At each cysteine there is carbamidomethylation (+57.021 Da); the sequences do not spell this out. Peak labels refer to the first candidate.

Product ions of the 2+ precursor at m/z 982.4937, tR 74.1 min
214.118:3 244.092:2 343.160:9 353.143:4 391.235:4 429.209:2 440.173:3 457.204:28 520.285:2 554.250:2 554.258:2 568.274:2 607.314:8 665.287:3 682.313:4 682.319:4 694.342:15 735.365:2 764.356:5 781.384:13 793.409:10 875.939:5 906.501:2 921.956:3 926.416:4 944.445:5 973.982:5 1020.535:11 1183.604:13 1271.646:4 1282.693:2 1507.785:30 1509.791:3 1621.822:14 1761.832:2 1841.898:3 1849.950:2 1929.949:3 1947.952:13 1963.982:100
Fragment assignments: 391.235 -> y3, 520.285 -> y4, 607.314 -> y5, 694.342 -> y6, 793.409 -> y7, 906.501 -> y8, 1020.535 -> y9, 1183.604 -> y10, 1282.693 -> y11, 1507.785 -> y13, 1621.822 -> y14, 875.939 -> y15^2, 1849.950 -> y16, 214.118 -> b2, 343.160 -> b3, 457.204 -> b4, 554.258 -> b5, 682.313 -> b6, 781.384 -> b7, 944.445 -> b8, 440.173 -> b4-17, 665.287 -> b6-17, 764.356 -> b7-17, 429.209 -> a4, 973.982 -> precursor-17^2, 1963.982 -> precursor, 244.092 -> int EN
Plausible peptides:
1) NVENPQVYNIVSSELMK, secure
Modifications: none; Calculated mass: 1962.9721 Da; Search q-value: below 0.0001; Residues whose order the peaks leave open: L15-K17

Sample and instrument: Sample origin: Flavobacterium johnsoniae. Sample details: medium: CYE medium. Digestion was done with trypsin. Instrument | timsTOF Pro.